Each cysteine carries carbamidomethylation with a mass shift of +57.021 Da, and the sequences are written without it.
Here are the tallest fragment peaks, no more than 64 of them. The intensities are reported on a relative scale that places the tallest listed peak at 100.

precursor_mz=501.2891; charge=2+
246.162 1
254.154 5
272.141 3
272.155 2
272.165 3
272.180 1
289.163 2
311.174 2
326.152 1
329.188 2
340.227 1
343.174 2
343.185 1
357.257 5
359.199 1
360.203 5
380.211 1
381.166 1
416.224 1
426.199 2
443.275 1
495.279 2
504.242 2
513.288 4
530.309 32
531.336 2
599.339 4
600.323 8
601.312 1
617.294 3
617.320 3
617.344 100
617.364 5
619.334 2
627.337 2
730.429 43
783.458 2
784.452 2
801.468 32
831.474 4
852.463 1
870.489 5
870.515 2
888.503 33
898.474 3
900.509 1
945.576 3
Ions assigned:
y2 +NR: 289.16
y3 +A: 360.20
y5 +GL: 530.31
y6 +S: 617.34
y7 +L: 730.43
y8 +A: 801.47
y9 +S: 888.50
b3 +LSA: 272.17
y2-NH3: 272.14
y3-NH3: 343.17
y5-NH3: 513.29
y6-H2O: 599.34
y6-NH3: 600.32
y8-H2O: 783.46
y9-H2O: 870.49
b3-H2O: 254.15
int ALSG: 329.19
int SALS: 359.20
Sequence: LSALSGLANR
Confidence: very high, 99%
Mods: none; Molecular formula: C42H76N14O14; Theoretical neutral mass: 1000.5665 Da; Precursor error: -2.9 ppm; Intensity explained: 83%; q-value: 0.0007; Neutral mass: 1000.564 Da

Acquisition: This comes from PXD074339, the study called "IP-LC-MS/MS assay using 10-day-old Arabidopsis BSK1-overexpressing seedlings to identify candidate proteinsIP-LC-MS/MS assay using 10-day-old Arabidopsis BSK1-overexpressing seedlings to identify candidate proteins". Sample organism: Arabidopsis thaliana. Sample conditions: material: seedlings; time: 10 days; extract: anti-GFP immunoprecipitation. The proteins underwent trypsin digestion. MS2 spectra: CID, acquired on timsTOF Pro.